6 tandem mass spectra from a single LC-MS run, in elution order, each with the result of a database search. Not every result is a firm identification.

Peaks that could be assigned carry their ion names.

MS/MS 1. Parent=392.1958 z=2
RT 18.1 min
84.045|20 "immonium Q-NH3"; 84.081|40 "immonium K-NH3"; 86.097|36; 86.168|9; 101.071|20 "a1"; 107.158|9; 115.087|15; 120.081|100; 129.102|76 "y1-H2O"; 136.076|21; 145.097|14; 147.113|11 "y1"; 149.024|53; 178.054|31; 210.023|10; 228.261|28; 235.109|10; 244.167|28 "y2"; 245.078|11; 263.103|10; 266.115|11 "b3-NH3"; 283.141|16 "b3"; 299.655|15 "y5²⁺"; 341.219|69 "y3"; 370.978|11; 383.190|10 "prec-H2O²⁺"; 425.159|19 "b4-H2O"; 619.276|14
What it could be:
1. QGPC(cam)PPK (confidence 0.85)
Residues the ladder does not order: Q1-G2

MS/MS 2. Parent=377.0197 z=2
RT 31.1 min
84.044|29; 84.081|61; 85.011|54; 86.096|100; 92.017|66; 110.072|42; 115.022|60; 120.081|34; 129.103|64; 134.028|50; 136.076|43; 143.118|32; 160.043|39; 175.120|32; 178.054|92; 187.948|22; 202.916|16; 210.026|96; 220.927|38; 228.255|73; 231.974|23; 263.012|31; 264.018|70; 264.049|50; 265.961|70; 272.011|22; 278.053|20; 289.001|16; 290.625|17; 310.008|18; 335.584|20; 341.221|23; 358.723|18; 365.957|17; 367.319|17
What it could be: unassigned

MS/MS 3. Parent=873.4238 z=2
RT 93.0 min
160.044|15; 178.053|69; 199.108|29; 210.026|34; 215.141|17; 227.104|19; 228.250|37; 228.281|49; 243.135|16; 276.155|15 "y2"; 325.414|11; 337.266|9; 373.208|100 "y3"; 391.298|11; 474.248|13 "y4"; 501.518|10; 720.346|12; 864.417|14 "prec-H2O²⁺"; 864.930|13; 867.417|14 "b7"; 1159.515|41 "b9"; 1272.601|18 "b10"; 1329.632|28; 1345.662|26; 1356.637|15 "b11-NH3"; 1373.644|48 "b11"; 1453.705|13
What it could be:
1. DSVFRDFYELTPEK (confidence 0.90)
From protein: Alpha-1,4 glucan phosphorylase (LOC112461106, A0A6J1QHX1)
Residues the ladder does not order: D1-F7, Y8-E9, E13-K14

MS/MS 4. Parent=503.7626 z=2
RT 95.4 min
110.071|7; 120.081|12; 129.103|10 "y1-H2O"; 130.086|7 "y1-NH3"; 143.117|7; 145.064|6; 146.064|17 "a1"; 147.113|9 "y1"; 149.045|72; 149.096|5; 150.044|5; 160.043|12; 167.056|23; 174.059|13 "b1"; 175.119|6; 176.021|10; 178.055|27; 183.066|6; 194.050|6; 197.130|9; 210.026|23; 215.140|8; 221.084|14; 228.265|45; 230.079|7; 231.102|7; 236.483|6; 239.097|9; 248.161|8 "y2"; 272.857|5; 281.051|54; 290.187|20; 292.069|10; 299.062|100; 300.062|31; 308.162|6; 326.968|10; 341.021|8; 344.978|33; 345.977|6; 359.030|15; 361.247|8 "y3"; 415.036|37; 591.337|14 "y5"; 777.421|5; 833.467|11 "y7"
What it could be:
1. (ac)-MELTELTK (confidence 0.80)

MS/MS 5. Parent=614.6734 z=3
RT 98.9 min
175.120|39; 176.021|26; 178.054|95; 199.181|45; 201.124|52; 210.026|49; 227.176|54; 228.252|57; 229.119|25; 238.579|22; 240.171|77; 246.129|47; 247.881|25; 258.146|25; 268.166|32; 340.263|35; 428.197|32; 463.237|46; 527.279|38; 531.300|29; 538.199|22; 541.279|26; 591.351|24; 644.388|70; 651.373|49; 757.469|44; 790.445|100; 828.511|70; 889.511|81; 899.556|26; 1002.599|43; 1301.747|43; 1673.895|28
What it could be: unidentified

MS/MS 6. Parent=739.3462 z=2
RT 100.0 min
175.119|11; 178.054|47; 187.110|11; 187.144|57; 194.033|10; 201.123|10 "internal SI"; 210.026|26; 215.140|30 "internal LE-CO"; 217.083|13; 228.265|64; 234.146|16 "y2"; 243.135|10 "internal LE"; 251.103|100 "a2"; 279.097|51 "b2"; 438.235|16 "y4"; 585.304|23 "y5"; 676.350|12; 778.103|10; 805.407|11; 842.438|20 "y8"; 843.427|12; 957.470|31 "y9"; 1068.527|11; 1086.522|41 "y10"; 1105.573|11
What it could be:
1. DYLEDGSIFGFSK (confidence 0.99)
Residues the ladder does not order: D1-Y2, G6-I8, G10-F11, S12-K13

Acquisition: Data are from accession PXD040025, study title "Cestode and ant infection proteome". organism=Temnothorax nylanderi. The study asks how the cestode Anomotaenia brevis changes its ant intermediate host Temnothorax nylanderi, which lives longer and changes behaviour and colour when infected. Haemolymph proteomes of infected ants and uninfected ants were compared to find parasite-secreted proteins and shifts in host proteins. Protease used: trypsin. Acquisition: HCD on Q Exactive HF.